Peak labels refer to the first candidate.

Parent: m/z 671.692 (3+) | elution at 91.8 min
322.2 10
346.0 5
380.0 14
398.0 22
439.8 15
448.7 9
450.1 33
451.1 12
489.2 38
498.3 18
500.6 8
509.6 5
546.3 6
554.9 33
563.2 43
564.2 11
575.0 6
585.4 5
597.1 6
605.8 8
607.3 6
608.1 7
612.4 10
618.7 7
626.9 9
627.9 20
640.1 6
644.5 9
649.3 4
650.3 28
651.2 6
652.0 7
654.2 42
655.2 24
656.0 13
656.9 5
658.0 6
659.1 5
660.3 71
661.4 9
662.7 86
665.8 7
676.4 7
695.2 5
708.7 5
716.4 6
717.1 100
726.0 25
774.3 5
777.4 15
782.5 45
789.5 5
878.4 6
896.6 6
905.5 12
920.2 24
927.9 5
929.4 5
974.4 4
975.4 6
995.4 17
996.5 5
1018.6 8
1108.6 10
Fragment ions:
- y2+ +M(ox)R, 322.2
- y3+ +Q, 450.1
- y4+ +L, 563.2
- y5+ +L, 676.4
- y6+ +T, 777.4
- y7+ +Q, 905.5
- y8+ +L, 1018.6
- b4+, 695.2
- b6+ +NS, 896.6
- b6++, 448.7
- b7+ +V, 995.4
- b7++, 498.3
- b8+ +L, 1108.6
- b8++, 554.9
- b11++ +QTL, 726.0
- b12++ +L, 782.5
- b14++ +QM(ox), 920.2
- b6-H2O+, 878.4
- b7-H2O++, 489.2
- b11-H2O++, 717.1
- y11++ or b10-H2O++, 660.3
- y3+ M+1, 451.1
- y4+ M+1, 564.2
- b7+ M+1, 996.5
Best candidate: (tmtpro)-SSSENSVLQTLLQM(ox)R (high, 99%)
Formula: C77[13C]7H146N22[15N]2O30S
Source protein: Small ribosomal subunit protein mS35 (Mrps35, Q8BJZ4)
Location: 253-267
Neutral mass: 2012.054 Da
Residues whose order the peaks leave open: S1-E4, N5-S6

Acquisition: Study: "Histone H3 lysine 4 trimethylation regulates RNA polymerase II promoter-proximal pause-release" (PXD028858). Source organism: Mus musculus. Sample conditions: strain: E14 embryonic stem cells, DPY30-mAID; material: cells; extract: immunoprecipitate; mixed conditions: vehicle (DMSO) 0 h and auxin 8 h; anti-RNA polymerase II and IgG control pull-downs. Enzymatic digestion was performed using trypsin. Acquisition: CID on Orbitrap Fusion Lumos. Fragment masses are of low resolution, good to about 0.5 m/z.